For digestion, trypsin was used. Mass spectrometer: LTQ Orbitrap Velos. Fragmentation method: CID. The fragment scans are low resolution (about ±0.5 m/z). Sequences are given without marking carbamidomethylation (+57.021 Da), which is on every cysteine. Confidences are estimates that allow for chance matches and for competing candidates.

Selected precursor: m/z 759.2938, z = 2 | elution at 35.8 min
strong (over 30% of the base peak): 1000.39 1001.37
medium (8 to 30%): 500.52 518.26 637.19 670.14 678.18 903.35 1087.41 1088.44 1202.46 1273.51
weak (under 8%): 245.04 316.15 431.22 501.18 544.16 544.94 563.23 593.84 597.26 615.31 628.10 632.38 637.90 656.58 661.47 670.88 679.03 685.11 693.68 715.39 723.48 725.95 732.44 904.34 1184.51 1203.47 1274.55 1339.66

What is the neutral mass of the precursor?
1516.573 Da, calculated as (m/z − 1.00728) × 2.

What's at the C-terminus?
Cysteine (C).

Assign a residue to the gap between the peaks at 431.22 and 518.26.
It works out to 87.04, which fits serine (S) (residue mass 87.03).

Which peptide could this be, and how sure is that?
1. MLADSPPQDHSCC 99%

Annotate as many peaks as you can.
245.04 = b2; 316.15 = b3; 431.22 = b4; 500.52 = y8++; 518.26 = b5; 544.16 = y9++; 563.23 = y4; 597.26 = b6-H2O; 615.31 = b6; 637.19 = y11++; 678.18 = y5; 903.35 = y7; 904.34 = y7 M+1; 1000.39 = y8; 1001.37 = y8 M+1; 1087.41 = y9; 1088.44 = y9 M+1; 1184.51 = y10-H2O; 1202.46 = y10; 1203.47 = y10 M+1; 1273.51 = y11; 1274.55 = y11 M+1; 1339.66 = b12

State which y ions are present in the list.
y4, y5, y7, y8, y9, y10 and y11.